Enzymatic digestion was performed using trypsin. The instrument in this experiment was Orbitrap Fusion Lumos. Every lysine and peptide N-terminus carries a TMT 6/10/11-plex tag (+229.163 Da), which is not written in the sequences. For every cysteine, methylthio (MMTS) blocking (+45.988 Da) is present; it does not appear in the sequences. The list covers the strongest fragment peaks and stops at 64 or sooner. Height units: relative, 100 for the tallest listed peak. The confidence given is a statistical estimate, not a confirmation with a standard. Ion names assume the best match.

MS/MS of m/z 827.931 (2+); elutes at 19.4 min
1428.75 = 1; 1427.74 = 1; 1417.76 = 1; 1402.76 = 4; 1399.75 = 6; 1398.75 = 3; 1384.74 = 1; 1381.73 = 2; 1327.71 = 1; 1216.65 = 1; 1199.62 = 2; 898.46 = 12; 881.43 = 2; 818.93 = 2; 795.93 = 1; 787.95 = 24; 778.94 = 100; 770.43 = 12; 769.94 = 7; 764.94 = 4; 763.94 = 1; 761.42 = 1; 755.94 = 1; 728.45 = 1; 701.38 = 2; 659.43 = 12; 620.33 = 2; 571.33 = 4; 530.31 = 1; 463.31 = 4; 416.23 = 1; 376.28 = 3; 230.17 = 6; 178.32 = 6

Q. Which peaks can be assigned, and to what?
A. 376.28 y1, 463.31 y2, 659.43 y4, 416.23 b2, 701.38 b4, 728.45 y5-H3PO4, 571.33 y8-H3PO4++, 898.46 b6-H3PO4, 778.94 precursor-H3PO4++, 818.93 precursor-H2O++, 230.17 cleaved tag

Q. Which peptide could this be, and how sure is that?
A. ADREQS[Phospho]PVSK (confident, 99%)

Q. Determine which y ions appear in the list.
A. y1, y2 and y4.

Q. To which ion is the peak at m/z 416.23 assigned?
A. Ion b2 is the peak at m/z 416.23: the first 2 residues (AD), charge 1+.

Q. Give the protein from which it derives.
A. Peptidyl-prolyl cis-trans isomerase G (Ppig, A2AR02), residues 680 to 689.

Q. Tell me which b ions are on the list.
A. b2 and b4.